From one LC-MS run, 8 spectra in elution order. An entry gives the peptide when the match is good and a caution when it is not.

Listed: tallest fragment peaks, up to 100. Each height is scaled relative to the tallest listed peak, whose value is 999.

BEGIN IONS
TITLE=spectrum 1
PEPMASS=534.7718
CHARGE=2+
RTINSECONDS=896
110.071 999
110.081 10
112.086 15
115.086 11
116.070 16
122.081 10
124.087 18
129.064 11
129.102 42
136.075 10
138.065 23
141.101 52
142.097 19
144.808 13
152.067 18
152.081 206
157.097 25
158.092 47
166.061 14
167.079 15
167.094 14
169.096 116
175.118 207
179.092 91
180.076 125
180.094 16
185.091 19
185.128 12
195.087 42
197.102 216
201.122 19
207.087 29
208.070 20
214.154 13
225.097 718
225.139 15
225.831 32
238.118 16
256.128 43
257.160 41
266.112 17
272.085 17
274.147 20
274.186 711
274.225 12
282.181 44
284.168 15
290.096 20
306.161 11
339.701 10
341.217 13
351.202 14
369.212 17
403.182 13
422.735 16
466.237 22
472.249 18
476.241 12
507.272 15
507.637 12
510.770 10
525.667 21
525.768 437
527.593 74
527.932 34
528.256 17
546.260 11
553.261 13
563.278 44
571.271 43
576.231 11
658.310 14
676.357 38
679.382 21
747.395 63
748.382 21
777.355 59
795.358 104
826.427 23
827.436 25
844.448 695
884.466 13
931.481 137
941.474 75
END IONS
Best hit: HSPALSSDVR
Reliability: near certain
Molecular formula: C44H73N15O16
From protein: AT-rich interactive domain-containing protein 2 (ARID2, Q68CP9)
Residues the ladder does not order: S7-D8
Fragment ions: [(110.07, "imm(H)"), (112.09, "imm(R-NH3)"), (141.10, "PA-CO internal"), (157.10, "SP-CO internal"), (158.09, "y1-NH3"), (167.08, "SP-H2O internal"), (169.10, "PA internal"), (175.12, "y1"), (185.09, "SP internal"), (185.13, "AL internal"), (197.10, "a2"), (201.12, "LS internal"), (207.09, "b2-H2O"), (225.10, "b2"), (238.12, "SPA-H2O internal"), (256.13, "SPA internal"), (257.16, "y2-NH3"), (272.09, "SSD-H2O internal"), (274.19, "y2"), (282.18, "PAL internal"), (290.10, "SSD internal"), (369.21, "SPAL internal"), (403.18, "LSSD internal"), (466.24, "y9^2"), (476.24, "y4"), (525.77, "p-H2O^2"), (563.28, "y5"), (571.27, "PALSSD internal"), (676.36, "y6"), (747.40, "y7"), (777.36, "b8-H2O"), (795.36, "b8"), (844.45, "y8"), (931.48, "y9")]

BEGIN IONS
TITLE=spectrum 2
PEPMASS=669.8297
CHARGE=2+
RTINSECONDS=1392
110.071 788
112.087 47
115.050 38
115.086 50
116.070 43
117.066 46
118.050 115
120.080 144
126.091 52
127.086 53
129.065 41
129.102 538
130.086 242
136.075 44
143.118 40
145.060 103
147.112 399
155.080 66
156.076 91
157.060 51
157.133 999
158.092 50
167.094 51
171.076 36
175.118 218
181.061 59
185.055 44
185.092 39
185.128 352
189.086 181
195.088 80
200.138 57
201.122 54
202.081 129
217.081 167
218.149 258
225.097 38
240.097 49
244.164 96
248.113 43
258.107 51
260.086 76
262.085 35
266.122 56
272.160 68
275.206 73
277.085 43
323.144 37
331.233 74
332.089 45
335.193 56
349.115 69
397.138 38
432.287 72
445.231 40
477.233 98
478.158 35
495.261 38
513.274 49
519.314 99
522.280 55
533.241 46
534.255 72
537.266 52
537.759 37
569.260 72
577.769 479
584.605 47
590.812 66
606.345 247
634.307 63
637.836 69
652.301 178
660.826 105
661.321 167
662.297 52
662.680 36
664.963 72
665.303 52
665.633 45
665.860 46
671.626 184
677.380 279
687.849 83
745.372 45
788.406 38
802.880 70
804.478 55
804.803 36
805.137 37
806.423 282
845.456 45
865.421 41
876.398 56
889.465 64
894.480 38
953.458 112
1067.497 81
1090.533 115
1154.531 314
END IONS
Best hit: AISNM(+15.99)EASSTLAK
Reliability: near certain
Molecular formula: C54H95N15O22S
From protein: AT-rich interactive domain-containing protein 2 (ARID2, Q68CP9)
Residues the ladder does not order: S9-T10
Fragment ions: [(129.10, "y1-H2O"), (130.09, "y1-NH3"), (147.11, "y1"), (157.13, "a2"), (171.08, "ST-H2O internal"), (185.13, "b2"), (189.09, "ST internal"), (200.14, "y2-H2O"), (201.12, "y2-NH3"), (202.08, "SN internal"), (218.15, "y2"), (244.16, "a3"), (262.09, "NM(+15.99) internal"), (272.16, "b3"), (277.09, "M(+15.99)E internal"), (331.23, "y3"), (349.12, "SNM(+15.99) internal"), (445.23, "y9-CH4SO^2"), (477.23, "y9^2"), (478.16, "SNM(+15.99)E internal"), (519.31, "y5"), (533.24, "b5"), (534.26, "y10^2"), (569.26, "y11-NH3^2"), (577.77, "y11^2"), (606.35, "y6"), (634.31, "y12^2"), (660.83, "p-H2O^2"), (661.32, "p-NH3^2"), (677.38, "y7"), (788.41, "y8-H2O"), (806.42, "y8"), (889.47, "y9-CH4SO"), (953.46, "y9"), (1067.50, "y10"), (1090.53, "y11-CH4SO"), (1154.53, "y11")]

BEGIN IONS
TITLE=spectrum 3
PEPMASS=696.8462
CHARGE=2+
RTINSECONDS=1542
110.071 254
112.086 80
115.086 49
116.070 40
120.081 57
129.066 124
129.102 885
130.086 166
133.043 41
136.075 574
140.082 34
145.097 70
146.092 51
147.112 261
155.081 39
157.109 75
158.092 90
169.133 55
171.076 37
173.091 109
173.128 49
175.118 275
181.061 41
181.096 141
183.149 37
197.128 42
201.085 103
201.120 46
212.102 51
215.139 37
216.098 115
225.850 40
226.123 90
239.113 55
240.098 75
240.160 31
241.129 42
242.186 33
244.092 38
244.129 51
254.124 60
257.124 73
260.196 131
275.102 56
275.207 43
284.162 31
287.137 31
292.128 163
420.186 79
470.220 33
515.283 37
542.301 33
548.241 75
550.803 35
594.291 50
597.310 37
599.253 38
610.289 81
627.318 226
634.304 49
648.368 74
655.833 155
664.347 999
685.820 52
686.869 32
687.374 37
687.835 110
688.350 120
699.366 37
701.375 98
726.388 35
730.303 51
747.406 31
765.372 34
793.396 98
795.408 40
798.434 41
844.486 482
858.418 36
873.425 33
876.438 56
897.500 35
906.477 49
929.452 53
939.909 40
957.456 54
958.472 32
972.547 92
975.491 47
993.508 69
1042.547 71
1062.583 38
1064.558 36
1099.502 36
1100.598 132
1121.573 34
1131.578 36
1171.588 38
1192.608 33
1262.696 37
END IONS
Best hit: RNLAGDVC(+57.02)AIM(+15.99)R selected as M+1
Reliability: toss-up
Fragment ions: [(112.09, "imm(R-NH3)"), (133.04, "imm(C(cam))"), (157.11, "y1-H2O"), (158.09, "y1-NH3"), (175.12, "y1"), (254.12, "b2-NH3"), (610.29, "b6-NH3"), (627.32, "b6"), (664.35, "p-CH4SO^2"), (687.84, "p-NH3^2"), (701.38, "y6-CH4SO"), (726.39, "b7"), (765.37, "y6"), (873.43, "y8-CH4SO"), (957.46, "b9"), (1171.59, "y11-CH4SO")]

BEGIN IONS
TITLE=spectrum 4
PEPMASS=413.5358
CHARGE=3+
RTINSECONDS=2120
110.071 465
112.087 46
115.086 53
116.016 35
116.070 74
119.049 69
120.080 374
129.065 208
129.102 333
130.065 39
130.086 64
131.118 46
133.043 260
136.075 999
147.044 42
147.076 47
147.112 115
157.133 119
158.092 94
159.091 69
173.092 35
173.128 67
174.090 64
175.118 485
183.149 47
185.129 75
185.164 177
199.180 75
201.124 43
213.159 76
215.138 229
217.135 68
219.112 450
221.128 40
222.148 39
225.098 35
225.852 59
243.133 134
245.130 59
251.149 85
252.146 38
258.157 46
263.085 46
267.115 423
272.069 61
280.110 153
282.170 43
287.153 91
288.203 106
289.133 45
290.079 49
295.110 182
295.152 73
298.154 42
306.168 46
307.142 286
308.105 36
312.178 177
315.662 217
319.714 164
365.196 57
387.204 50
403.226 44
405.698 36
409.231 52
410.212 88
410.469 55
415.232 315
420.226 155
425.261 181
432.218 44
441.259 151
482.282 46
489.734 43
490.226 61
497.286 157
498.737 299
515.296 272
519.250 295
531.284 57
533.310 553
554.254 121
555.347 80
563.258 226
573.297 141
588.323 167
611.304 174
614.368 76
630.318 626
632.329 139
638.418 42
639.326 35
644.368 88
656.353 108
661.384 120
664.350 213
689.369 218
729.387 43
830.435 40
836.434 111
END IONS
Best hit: IEC(+57.02)FTYLHR
Reliability: near certain
Molecular formula: C56H83N15O15S
From protein: RuvB-like 1 (RUVBL1, Q9Y265)
Residues the ladder does not order: none
Fragment ions: [(110.07, "imm(H)"), (112.09, "imm(R-NH3)"), (120.08, "imm(F)"), (133.04, "imm(C(cam))"), (136.08, "imm(Y)"), (158.09, "y1-NH3"), (175.12, "y1"), (215.14, "a2"), (243.13, "b2"), (295.15, "y2-NH3"), (312.18, "y2"), (410.21, "y6-NH3^2"), (425.26, "y3"), (489.73, "y7-H2O^2"), (490.23, "y7-NH3^2"), (498.74, "y7^2"), (554.25, "y8-H2O^2"), (563.26, "y8^2"), (588.32, "y4"), (689.37, "y5"), (836.43, "y6")]

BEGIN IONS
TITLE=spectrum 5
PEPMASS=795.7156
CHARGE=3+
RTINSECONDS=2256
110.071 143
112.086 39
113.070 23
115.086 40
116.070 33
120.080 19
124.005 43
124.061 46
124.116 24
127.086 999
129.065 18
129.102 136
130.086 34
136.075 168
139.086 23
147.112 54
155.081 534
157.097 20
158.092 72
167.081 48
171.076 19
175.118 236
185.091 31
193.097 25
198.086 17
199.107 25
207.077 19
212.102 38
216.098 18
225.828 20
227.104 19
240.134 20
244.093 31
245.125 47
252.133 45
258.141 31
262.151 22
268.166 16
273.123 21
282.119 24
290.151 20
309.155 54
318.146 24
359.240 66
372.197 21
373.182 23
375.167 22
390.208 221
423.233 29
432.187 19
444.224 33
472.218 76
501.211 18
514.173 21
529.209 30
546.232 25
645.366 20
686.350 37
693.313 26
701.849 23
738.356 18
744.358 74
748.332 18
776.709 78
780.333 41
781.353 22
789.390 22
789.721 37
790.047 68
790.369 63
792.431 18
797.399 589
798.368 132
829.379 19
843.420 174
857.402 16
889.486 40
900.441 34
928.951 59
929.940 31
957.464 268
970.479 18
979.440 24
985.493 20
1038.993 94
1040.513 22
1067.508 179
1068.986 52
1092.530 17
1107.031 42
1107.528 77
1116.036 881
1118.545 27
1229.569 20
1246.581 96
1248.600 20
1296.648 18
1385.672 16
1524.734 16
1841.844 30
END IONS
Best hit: GPPGYGGNPSVRPGLAQSGMDQSR
Reliability: near certain
Molecular formula: C99H157N33O34S
From protein: SWI/SNF-related matrix-associated actin-dependent regulator of chromatin subfamily D member 1 (SMARCD1, Q96GM5)
Residues the ladder does not order: P9-V11, P13-Q17, S18-D21
Fragment ions: [(112.09, "imm(R-NH3)"), (127.09, "a2"), (136.08, "imm(Y)"), (155.08, "b2"), (157.10, "PS-CO internal"), (158.09, "y1-NH3"), (167.08, "PS-H2O internal"), (175.12, "y1"), (185.09, "PS internal"), (198.09, "QS-H2O internal"), (212.10, "NP internal"), (216.10, "QS internal"), (244.09, "DQ internal"), (245.13, "y2-NH3"), (252.13, "b3"), (262.15, "y2"), (268.17, "PGL internal"), (309.16, "b4"), (318.15, "PGY internal"), (372.20, "y3-H2O"), (373.18, "y3-NH3"), (375.17, "PGYG internal"), (390.21, "y3"), (432.19, "PGYGG internal"), (444.22, "a5"), (472.22, "b5"), (546.23, "PGYGGN internal"), (701.85, "y13^2"), (744.36, "y22^3"), (776.71, "y23^3"), (780.33, "y7"), (789.72, "p-H2O^3"), (790.05, "p-NH3^3"), (843.42, "y16^2"), (900.44, "y17^2"), (928.95, "y18^2"), (957.46, "y19^2"), (1038.99, "y20^2"), (1067.51, "y21^2"), (1107.03, "y22-H2O^2"), (1107.53, "y22-NH3^2"), (1116.04, "y22^2"), (1246.58, "y12")]

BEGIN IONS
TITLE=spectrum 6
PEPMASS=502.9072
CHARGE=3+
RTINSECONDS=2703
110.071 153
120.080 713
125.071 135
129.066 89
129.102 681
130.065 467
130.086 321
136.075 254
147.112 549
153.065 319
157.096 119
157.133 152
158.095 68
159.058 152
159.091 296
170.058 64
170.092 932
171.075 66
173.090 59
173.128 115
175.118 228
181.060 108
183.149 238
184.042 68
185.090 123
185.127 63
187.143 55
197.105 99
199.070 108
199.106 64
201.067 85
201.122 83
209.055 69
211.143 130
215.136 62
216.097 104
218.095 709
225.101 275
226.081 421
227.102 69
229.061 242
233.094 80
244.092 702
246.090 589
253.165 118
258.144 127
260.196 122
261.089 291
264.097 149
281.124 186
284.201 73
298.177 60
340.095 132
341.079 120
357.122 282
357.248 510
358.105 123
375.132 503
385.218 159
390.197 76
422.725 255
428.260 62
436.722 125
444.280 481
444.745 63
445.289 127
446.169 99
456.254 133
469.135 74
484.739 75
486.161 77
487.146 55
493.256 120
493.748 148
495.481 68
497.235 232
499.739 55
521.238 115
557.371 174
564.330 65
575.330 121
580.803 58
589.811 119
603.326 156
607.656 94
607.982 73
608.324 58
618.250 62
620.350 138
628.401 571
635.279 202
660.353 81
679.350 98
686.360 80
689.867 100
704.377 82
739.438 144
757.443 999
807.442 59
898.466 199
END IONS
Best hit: LRDAFT(-18.01)WNMNEK
Reliability: likely
Fragment ions: [(120.08, "imm(F)"), (129.10, "y1-H2O"), (130.09, "y1-NH3"), (147.11, "y1"), (159.09, "imm(W)"), (253.17, "b2-NH3"), (258.14, "y2-H2O"), (385.22, "b3"), (390.20, "y3"), (428.26, "a4"), (436.72, "b7^2"), (456.25, "b4"), (484.74, "b8-H2O^2"), (493.75, "b8^2"), (497.24, "p-NH3^3"), (521.24, "y4"), (575.33, "a5"), (603.33, "b5"), (618.25, "y5-NH3"), (635.28, "y5"), (686.36, "b6")]

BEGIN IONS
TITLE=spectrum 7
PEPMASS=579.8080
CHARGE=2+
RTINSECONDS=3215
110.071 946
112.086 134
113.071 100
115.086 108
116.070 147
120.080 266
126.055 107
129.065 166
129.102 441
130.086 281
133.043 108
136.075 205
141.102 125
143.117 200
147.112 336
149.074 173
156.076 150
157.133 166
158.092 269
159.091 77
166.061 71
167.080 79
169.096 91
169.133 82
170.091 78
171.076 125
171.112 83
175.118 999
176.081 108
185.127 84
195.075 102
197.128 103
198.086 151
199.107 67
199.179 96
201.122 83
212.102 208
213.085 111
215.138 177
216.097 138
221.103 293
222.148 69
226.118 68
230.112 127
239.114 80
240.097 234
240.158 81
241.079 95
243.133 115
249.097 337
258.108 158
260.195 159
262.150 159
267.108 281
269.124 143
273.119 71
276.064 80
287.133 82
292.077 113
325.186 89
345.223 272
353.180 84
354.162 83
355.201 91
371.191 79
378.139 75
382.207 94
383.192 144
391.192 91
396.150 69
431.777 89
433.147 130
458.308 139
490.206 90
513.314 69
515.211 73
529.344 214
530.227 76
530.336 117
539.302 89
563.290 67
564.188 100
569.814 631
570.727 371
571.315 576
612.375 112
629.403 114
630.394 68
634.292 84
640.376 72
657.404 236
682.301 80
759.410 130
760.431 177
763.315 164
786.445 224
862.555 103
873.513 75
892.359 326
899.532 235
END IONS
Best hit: no peptide assigned

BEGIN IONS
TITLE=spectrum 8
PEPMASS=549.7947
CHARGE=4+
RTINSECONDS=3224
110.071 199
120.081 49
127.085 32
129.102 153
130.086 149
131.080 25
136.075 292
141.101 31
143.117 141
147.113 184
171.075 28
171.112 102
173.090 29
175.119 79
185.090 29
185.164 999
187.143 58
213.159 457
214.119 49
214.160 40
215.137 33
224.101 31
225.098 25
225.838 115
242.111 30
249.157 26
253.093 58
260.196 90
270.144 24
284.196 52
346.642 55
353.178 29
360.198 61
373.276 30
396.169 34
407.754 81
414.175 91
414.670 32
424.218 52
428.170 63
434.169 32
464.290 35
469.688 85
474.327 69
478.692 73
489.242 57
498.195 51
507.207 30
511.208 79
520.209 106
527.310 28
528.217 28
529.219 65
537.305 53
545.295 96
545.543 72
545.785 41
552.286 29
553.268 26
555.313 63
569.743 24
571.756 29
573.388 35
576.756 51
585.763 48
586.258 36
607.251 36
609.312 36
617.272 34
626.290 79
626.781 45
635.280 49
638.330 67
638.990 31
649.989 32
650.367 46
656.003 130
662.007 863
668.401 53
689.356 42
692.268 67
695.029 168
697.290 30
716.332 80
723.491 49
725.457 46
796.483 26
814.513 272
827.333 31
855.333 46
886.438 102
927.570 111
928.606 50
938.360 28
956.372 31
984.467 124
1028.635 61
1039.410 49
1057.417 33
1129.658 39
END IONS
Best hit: IVASSHDHGYTTLAT(-18.01)SVTLLK
Reliability: toss-up
Other candidates: IVASSHDHGYTTLATS(-18.01)VTLLK (toss-up)
From protein: Isoform B of SWI/SNF-related matrix-associated actin-dependent regulator of chromatin subfamily B member 1 (SMARCB1, Q12824-2)
Fragment ions for the leading candidate: [(110.07, "imm(H)"), (129.10, "y1-H2O"), (130.09, "y1-NH3"), (136.08, "imm(Y)"), (143.12, "VA-CO internal"), (147.11, "y1"), (171.08, "T(-18.01)S internal"), (171.11, "VA internal"), (185.16, "a2"), (187.14, "y3^2"), (213.16, "b2"), (214.16, "b2 13C"), (215.14, "TL internal"), (224.10, "AT(-18.01)S-H2O internal"), (225.10, "SH internal"), (242.11, "AT(-18.01)S internal"), (253.09, "HD internal"), (260.20, "y2"), (270.14, "T(-18.01)SV internal"), (284.20, "b3"), (373.28, "y3"), (407.75, "y8^2"), (464.29, "y9^2"), (474.33, "y4"), (545.30, "p-H2O^4"), (545.54, "p-NH3^4"), (573.39, "y5"), (609.31, "y17^3"), (626.29, "b12-H2O^2"), (638.33, "y18^3"), (662.01, "y19^3"), (695.03, "y20^3"), (725.46, "y7-H2O"), (796.48, "y8-H2O"), (1028.64, "y10")]

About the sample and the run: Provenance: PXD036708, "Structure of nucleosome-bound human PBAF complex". Sample: Homo sapiens. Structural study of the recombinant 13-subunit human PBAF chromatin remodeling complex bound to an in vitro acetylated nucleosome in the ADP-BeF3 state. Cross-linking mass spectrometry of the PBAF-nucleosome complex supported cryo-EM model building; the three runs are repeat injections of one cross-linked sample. Sample details: strain: Expi293F; material: purified recombinant PBAF complex bound to acetylated nucleosome; treatment: DSS cross-linking with ADP-BeF3. The peptides come from proteins digested with trypsin. The fragmentation method was HCD, and the measurements were made on Q Exactive.